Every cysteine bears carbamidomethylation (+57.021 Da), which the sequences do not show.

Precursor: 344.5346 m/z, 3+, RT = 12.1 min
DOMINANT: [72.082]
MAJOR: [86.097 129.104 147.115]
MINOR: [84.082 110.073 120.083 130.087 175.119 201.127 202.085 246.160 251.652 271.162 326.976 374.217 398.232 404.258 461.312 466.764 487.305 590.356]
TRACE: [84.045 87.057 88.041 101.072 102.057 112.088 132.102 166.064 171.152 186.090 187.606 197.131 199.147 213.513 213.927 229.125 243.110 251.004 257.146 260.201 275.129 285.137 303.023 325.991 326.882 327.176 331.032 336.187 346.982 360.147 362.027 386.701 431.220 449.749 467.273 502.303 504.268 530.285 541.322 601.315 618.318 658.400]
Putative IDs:
#1 VHHGVNQLK | high, 99%
Modified residues: none
Chemical formula: C45H74N16O12
Calculated mass: 1030.5672 Da
Share of listed intensity explained: 55%
Bonds covered: 7 of 8
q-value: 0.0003
Protein's organism: Homo sapiens
Measured neutral mass: 1030.582 Da
Termini: one end was not made by the enzyme
Peak annotations:
72.082: V immonium
84.045: Q-NH3 immonium
84.082: K-NH3 immonium
86.097: L/I immonium
87.057: N immonium
101.072: Q immonium
110.073: H immonium
129.104: y1-H2O
130.087: y1-NH3
147.115: y1
187.606: b3++
243.110: int(NQ)
251.652: y4++
260.201: y2
275.129: int(HH)
386.701: b7++
398.232: y7++
431.220: b4
466.764: y8++
502.303: y4
530.285: b5
658.400: y6

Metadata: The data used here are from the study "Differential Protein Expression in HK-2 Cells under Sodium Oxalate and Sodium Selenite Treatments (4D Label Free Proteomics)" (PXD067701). Sample source (organism): Homo sapiens. Experimental condition: strain: HK-2; material: cells. The protein sample was treated with trypsin for digestion. Spectra were recorded on Q Exactive using HCD fragmentation.